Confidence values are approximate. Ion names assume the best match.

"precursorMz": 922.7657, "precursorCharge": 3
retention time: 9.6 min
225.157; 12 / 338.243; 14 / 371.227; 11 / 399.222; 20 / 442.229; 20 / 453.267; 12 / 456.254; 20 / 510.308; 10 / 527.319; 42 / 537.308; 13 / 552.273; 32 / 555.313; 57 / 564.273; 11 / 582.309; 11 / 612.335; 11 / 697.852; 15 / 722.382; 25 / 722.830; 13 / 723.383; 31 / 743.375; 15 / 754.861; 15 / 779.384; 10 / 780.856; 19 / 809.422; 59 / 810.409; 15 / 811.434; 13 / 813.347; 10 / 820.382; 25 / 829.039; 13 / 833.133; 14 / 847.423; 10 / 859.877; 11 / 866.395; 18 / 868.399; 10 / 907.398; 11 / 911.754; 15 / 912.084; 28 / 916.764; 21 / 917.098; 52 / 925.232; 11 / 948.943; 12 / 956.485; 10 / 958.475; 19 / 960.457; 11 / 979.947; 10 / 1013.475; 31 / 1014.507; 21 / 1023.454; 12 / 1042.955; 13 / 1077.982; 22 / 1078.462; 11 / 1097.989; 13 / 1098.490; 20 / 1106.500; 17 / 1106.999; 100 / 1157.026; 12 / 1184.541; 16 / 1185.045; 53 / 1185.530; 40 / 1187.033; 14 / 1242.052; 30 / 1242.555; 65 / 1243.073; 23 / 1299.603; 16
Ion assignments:
371.227  a4
399.222  b4
527.319  a6
537.308  b6-H2O
552.273  y4
555.313  b6
564.273  y10++
612.335  b7
722.382  y6
722.830  y13++
743.375  b8
754.861  b15++
809.422  y7
820.382  b16++
868.399  b17-H2O++
916.764  prec-H2O+++
917.098  prec-NH3+++
956.485  y8
958.475  b10
1042.955  b21-NH3++
1077.982  y19++
1097.989  y20-NH3++
1098.490  y20-NH3++ M+1
1106.500  y20++
1184.541  y22++
1242.052  y23++
1242.555  y23++ M+1
Sequences that fit: {"GLLDGVGMQSHINADMNGFSGIQNYK": "99%"}
Modified residues: none; Calculated monoisotopic mass: 2765.2901 Da; Error: -5.4 ppm; Matched intensity: 48%; Bond coverage: 13 of 25; Protein match: Beta-xylanase (Cthe_0912, A3DDW7); Location: 418-443; Order not fixed by the main ion series: G1-L3, G5-V6, Q9-S10, H11-N13, A14-D15, N17-G18, G21-I22, Q23-K26

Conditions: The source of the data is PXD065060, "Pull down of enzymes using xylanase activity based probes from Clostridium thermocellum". The sample analysed here came from Acetivibrio thermocellus DSM 2360. Recorded for this sample: strain: DSM 2360; material: secretome; medium: MTC medium with cellobiose. Proteolysis was carried out with trypsin. The peptides were measured on timsTOF HT.